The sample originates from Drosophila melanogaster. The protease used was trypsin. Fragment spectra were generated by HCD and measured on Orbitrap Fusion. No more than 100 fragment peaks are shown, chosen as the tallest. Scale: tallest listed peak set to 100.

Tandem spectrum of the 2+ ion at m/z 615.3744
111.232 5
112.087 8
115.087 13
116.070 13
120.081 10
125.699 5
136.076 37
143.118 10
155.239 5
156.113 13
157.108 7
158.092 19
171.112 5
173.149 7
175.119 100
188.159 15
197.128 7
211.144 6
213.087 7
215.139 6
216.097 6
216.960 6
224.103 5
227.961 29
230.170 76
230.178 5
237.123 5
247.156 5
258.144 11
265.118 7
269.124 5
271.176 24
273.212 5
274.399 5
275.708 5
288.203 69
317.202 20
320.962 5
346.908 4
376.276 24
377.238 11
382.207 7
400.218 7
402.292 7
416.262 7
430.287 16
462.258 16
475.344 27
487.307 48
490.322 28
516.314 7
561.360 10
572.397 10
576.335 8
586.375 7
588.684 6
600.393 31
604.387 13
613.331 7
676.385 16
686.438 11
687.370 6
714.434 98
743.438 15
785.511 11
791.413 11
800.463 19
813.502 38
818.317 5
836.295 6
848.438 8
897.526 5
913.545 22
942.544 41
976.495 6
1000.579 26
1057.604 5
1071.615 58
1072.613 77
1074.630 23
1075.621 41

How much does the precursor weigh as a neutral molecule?
Evaluating 2 × (m/z − 1.00728) gives 1228.734 Da.

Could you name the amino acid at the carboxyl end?
Arginine (R)

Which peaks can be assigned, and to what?
  175.119 y1
  288.203 y2
  516.314 y4
  743.438 y6
  800.463 y7
  913.545 y8
  317.202 b1
  430.287 b2
  487.307 b3
  600.393 b4
  714.434 b5
  813.502 b6
  942.544 b7
  157.108 y1-H2O
  158.092 y1-NH3
  271.176 y2-NH3
  400.218 y3-NH3
  613.331 y5-NH3
  402.292 a2
  572.397 a4
  686.438 a5
  785.511 a6
  143.118 internal LG-CO
  171.112 internal LG
  112.087 R-NH3 immonium
  230.170 tag ion

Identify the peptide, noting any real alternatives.
[+229.1629]-SLGLNVELR [confident]

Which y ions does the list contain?
y1, y2, y4, y6, y7 and y8.

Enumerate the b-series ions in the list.
b1, b2, b3, b4, b5, b6 and b7.